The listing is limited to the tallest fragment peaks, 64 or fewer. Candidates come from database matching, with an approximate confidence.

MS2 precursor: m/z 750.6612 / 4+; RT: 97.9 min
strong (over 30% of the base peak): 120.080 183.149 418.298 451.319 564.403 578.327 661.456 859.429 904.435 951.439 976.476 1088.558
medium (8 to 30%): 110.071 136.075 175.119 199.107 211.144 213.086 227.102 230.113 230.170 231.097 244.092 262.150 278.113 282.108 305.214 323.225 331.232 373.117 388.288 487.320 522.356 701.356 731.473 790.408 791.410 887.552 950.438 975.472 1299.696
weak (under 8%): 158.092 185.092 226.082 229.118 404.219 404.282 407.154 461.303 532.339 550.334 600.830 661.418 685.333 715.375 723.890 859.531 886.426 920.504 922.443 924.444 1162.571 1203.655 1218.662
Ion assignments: 120.080 (imm F) | 136.075 (imm Y) | 158.092 (a(2)) | 305.214 (tag ion) | 331.232 (y(3)²⁺) | 407.154 (internal YNE) | 451.319 (y(1)) | 564.403 (y(2)) | 600.830 (b(8)-H2O²⁺) | 661.456 (y(3)) | 715.375 (b(10)-NH3²⁺) | 723.890 (b(10)²⁺) | 731.473 (b(4)) | 859.531 (b(5)) | 887.552 (y(5)) | 1218.662 (b(8))
Suggested sequence: NALK[TMTpro]QETEVELYNEFPEPIK[TMTpro]
Assignment confidence: 90%
Other candidates: none
Modifications: a TMTpro tag on K4 and a TMTpro tag on K20 | Elemental formula: C124[13C]14H217N27[15N]4O42 | Calculated mass: 2998.6148 Da | Mass error: +0.3 ppm | Explained intensity: 30% | Bond coverage: 8 of 19 | Source protein: Ras-related protein Rab-7a (Rab7a, P51150) | Order not shown by the fragments: N1-K4, E6-E8, V9-E10, L11-F15, P16-E17

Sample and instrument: Organism(s): Mus musculus. Digestion enzyme: trypsin. The peptides were measured on Orbitrap Fusion Lumos.